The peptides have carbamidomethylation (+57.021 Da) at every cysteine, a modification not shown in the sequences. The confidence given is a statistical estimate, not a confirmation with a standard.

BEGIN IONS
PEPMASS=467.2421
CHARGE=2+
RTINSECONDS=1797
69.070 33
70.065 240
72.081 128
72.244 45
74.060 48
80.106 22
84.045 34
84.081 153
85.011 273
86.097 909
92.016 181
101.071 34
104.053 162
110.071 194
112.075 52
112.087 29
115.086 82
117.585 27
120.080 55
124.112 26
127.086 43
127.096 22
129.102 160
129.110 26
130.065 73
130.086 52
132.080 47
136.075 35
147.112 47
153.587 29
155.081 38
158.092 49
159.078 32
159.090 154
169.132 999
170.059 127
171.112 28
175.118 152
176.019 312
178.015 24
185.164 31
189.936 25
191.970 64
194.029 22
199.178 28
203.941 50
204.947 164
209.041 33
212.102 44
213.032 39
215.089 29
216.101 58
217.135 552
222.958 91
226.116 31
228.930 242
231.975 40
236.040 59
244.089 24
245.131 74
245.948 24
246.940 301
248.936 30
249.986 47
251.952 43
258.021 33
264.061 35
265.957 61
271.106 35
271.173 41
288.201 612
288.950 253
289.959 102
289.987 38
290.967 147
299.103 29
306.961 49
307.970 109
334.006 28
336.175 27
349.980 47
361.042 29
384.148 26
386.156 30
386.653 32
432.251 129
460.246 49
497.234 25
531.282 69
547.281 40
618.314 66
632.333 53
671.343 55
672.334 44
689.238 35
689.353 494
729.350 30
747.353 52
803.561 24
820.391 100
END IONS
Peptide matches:
  LMGTAGDLR (prob. 0.99)
Modified residues: none | Molecular formula: C38H68N12O13S | Monoisotopic mass: 932.4750 Da | Explained intensity: 34% | Cleavages seen: 7 of 8 | Protein's organism: Nitrospira moscoviensis | Measured neutral mass: 932.470 Da | Residues whose order the peaks leave open: G6-D7
Assignments:
mz,ion
74.06,Imm-T
86.10,Imm-L/I
104.05,Imm-M
112.09,Imm-R-NH3
158.09,y1-NH3
175.12,y1
217.14,a2
244.09,int(AGD)
245.13,b2
271.17,y2-NH3
288.20,y2
336.18,y7-H2O++
460.25,y4
531.28,y5
632.33,y6
671.34,y7-H2O
672.33,y7-NH3
689.35,y7
820.39,y8

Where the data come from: This sample is of Nitrospira moscoviensis origin. Conditions of this sample: run type: fraction series; strain: M-1; genome: NZ_CP011801.1; material: cells; medium: NOB mineral salts medium with nitrite; setting: membrane bioreactor, steady state; extract: soluble protein fraction, high pH reversed-phase fractionated; fraction: high pH fraction 4. Protein digestion was performed with trypsin. Run on Q Exactive.